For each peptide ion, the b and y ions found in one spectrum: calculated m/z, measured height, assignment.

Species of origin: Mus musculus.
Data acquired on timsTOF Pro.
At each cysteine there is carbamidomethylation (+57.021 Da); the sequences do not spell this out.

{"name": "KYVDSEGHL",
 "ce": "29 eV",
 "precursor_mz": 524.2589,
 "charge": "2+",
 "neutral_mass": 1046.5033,
 "peak_mz": [326.182, 391.234, 506.261, 542.257, 593.293, 657.284, 722.336, 756.352, 779.357, 916.416, 919.416],
 "relInt": [329, 459, 561, 841, 301, 568, 540, 855, 410, 137, 999],
 "annotation": ["y3", "b3", "b4", "y5", "b5", "y6", "b6", "y7", "b7", "b8", "y8"]}

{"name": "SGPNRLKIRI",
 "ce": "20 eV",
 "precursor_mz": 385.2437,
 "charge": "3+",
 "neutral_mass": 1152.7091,
 "peak_mz": [399.787, 401.287, 456.809, 505.335, 512.258, 529.382, 533.846, 625.342, 642.466],
 "relInt": [217, 145, 342, 999, 106, 217, 479, 119, 142],
 "annotation": ["y6^2", "y3", "y7^2", "y8^2", "b5", "y4", "y9^2", "b6", "y5"]}

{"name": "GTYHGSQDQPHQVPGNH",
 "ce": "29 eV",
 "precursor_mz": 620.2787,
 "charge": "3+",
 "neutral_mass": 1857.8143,
 "peak_mz": [327.141, 424.194, 443.220, 459.199, 523.262, 564.763, 604.758, 651.321, 668.787, 672.308, 700.819, 718.321, 731.311, 769.348, 788.380, 846.338, 852.380, 885.433, 974.396],
 "relInt": [276, 659, 489, 521, 96, 542, 999, 489, 255, 627, 521, 500, 117, 340, 425, 500, 531, 340, 393],
 "annotation": ["y3", "y4", "y8^2", "b4", "y5", "y10^2", "b11^2", "y6", "b12^2", "y12^2", "y13^2", "b13^2", "b7", "y14^2", "y7", "b8", "b16^2", "y8", "b9"]}

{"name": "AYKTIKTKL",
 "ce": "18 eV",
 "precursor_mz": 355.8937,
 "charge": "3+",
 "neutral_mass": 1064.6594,
 "peak_mz": [361.245, 363.203, 403.742, 416.287, 464.250, 467.790, 489.340, 497.818, 577.334, 602.424, 703.471, 705.429, 831.566],
 "relInt": [699, 654, 769, 955, 469, 407, 937, 999, 521, 195, 822, 327, 566],
 "annotation": ["y3", "b3", "b7^2", "y7^2", "b4", "b8^2", "y4", "y8^2", "b5", "y5", "y6", "b6", "y7"]}

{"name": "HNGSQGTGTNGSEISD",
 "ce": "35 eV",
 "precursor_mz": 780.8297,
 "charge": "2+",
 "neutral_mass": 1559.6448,
 "peak_mz": [334.161, 396.163, 524.221, 607.257, 682.290, 840.359, 879.369, 954.402, 1011.424, 1037.438],
 "relInt": [973, 480, 260, 714, 493, 999, 597, 117, 285, 376],
 "annotation": ["y3", "b4", "b5", "y6", "b7", "b9", "y9", "b10", "b11", "y11"]}

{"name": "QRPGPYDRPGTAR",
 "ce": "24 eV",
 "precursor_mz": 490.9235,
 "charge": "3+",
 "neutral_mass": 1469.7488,
 "peak_mz": [329.193, 439.241, 485.746, 501.278, 545.275, 593.802, 648.826, 699.357, 814.384],
 "relInt": [871, 717, 909, 871, 628, 999, 717, 435, 333],
 "annotation": ["y6^2", "b4", "b8^2", "y5", "y10^2", "y11^2", "b12^2", "b6", "b7"]}

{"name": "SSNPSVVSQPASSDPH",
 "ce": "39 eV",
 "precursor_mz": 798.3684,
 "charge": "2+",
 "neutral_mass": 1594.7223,
 "peak_mz": [386.167, 455.188, 473.199, 542.221, 572.267, 671.336, 710.310, 838.369, 886.427, 925.401, 1024.469],
 "relInt": [202, 458, 550, 861, 559, 202, 999, 367, 229, 238, 229],
 "annotation": ["b4", "y4", "b5", "y5", "b6", "b7", "y7", "y8", "b9", "y9", "y10"]}

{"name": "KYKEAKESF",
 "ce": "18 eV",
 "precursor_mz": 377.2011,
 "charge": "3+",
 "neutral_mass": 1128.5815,
 "peak_mz": [374.721, 382.161, 419.719, 420.261, 439.243, 482.759, 501.251, 510.256, 581.293, 620.340, 710.336, 748.435, 838.430],
 "relInt": [486, 356, 243, 232, 330, 999, 605, 432, 270, 119, 265, 189, 211],
 "annotation": ["b6^2", "y3", "y7^2", "b3", "b7^2", "b8^2", "y8^2", "y4", "y5", "b5", "y6", "b6", "y7"]}

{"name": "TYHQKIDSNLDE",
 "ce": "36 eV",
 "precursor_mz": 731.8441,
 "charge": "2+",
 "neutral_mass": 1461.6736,
 "peak_mz": [376.171, 402.177, 490.214, 530.236, 577.246, 658.331, 771.415, 805.357, 886.442, 933.452, 973.474, 1061.511, 1087.517],
 "relInt": [818, 726, 999, 960, 311, 675, 117, 700, 428, 921, 610, 700, 519],
 "annotation": ["y3", "b3", "y4", "b4", "y5", "b5", "b6", "y7", "b7", "y8", "b8", "y9", "b9"]}

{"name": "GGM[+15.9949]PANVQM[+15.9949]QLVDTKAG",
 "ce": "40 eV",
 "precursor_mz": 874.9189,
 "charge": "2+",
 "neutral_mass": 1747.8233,
 "peak_mz": [359.138, 376.219, 430.175, 491.246, 544.218, 590.314, 643.287, 703.398, 771.345, 831.457, 918.381, 978.492, 1046.439],
 "relInt": [635, 583, 999, 510, 572, 562, 520, 510, 406, 759, 208, 94, 697],
 "annotation": ["b4", "y4", "b5", "y5", "b6", "y6", "b7", "y7", "b8", "y8", "b9", "y9", "b10"]}

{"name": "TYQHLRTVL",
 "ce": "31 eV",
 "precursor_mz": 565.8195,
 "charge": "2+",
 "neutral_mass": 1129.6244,
 "peak_mz": [393.177, 488.319, 530.236, 601.403, 643.320, 738.462, 799.421, 866.521, 1029.584],
 "relInt": [429, 140, 609, 999, 94, 500, 336, 718, 172],
 "annotation": ["b3", "y4", "b4", "y5", "b5", "y6", "b6", "y7", "y8"]}